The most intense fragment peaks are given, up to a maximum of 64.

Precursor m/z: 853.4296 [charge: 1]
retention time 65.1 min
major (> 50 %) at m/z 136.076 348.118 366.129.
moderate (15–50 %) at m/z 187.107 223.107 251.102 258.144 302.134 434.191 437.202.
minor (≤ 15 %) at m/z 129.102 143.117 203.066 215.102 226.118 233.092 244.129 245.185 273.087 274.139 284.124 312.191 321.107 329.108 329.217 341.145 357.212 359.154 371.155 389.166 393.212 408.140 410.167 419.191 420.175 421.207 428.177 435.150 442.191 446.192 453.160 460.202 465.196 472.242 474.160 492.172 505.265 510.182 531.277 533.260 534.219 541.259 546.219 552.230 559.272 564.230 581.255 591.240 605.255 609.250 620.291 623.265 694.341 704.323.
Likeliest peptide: YSDVSGLL - secure, 99%
Formula: C38H60N8O14
Calculated mass: 852.4229 Da
Precursor mass error: -0.7 ppm
Intensity explained: 49%
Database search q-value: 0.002
Source protein: INO80 complex subunit C (INO80C, Q6PI98)
Residues whose order the peaks leave open: Y1-S2
Marked peaks: Y immonium at 136.076; a2 at 223.107; internal VSG-H2O at 226.118; internal VSG at 244.129; y2 at 245.185; b2 at 251.102; internal SGL at 258.144; internal SDV-H2O at 284.124; internal SDV at 302.134; internal VSGL at 357.212; internal DVSG at 359.154; b3 at 366.129; internal SDVS at 389.166; a4 at 437.202; b4 at 465.196; b5-H2O at 534.219; b5 at 552.230; a6 at 581.255; b6-H2O at 591.240; b6 at 609.250; b7-H2O at 704.323

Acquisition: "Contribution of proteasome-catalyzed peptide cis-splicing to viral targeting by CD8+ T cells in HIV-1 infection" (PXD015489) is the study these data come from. The sample was obtained from Homo sapiens. Recorded for this sample: strain: C8166; material: T cell line cells; treatment: uninfected; extract: HLA class I-bound peptides (W6/32 immunoprecipitation). The peptides were analyzed without enzymatic digestion. Instrument = Orbitrap Fusion Lumos.